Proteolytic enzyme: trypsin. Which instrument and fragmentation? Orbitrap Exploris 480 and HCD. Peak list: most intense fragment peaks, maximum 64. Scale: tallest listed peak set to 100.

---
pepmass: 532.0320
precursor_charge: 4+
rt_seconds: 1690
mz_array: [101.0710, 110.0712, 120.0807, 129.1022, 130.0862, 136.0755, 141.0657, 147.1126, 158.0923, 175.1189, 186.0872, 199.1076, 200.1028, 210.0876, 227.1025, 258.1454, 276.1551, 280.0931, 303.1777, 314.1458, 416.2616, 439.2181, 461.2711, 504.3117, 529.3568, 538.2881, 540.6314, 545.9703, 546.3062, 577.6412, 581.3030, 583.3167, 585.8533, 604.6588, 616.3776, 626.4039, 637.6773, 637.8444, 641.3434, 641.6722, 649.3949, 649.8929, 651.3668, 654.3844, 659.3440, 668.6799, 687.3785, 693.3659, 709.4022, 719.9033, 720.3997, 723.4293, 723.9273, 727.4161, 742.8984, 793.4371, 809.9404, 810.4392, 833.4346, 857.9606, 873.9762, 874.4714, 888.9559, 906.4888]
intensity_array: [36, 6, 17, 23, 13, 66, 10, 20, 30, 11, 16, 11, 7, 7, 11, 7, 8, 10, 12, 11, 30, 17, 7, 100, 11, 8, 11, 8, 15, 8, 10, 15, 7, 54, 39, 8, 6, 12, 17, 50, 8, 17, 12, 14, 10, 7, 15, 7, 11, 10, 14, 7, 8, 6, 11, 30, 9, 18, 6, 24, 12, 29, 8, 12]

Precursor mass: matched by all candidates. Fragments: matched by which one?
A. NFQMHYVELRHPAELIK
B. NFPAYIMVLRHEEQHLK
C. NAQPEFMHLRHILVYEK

Candidate C. Compare the matched b and y ions: 1 for A, 1 for B and 14 for C.

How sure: 99%
Interpreted peaks: 147.1126 -> y1 | 276.1551 -> y2 | 439.2181 -> y3 | 538.2881 -> y4 | 651.3668 -> y5 | 585.8533 -> y9++ | 654.3844 -> y10++ | 719.9033 -> y11++ | 793.4371 -> y12++ | 857.9606 -> y13++ | 906.4888 -> y14++ | 604.6588 -> y14+++ | 186.0872 -> b2 | 314.1458 -> b3 | 129.1022 -> y1-H2O | 130.0862 -> y1-NH3 | 258.1454 -> y2-H2O | 158.0923 -> a2 | 101.0710 -> immonium Q | 110.0712 -> immonium H | 120.0807 -> immonium F | 136.0755 -> immonium Y | 720.3997 -> y11++ isotope